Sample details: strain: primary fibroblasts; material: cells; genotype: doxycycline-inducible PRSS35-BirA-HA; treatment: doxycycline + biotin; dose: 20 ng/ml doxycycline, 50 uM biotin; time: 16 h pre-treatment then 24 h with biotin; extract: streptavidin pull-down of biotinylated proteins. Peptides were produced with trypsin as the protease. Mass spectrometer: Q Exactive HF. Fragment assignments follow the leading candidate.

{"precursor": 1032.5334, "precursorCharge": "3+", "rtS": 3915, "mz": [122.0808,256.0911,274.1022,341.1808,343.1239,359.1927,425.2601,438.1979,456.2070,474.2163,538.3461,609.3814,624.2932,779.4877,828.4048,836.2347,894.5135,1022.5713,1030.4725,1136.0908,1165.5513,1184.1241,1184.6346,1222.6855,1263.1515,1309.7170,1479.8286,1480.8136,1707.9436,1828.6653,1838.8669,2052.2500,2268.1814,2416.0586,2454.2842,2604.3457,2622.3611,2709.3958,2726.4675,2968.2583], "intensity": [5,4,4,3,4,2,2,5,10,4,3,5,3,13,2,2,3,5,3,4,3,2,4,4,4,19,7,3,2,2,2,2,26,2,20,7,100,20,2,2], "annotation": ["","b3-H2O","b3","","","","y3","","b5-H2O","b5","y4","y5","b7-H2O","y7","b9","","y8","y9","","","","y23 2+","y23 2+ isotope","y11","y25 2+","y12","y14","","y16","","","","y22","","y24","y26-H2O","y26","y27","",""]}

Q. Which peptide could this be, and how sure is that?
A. EGSLSPASVGSDTLSDLGISSLQDGLALHIR, almost certain, 99%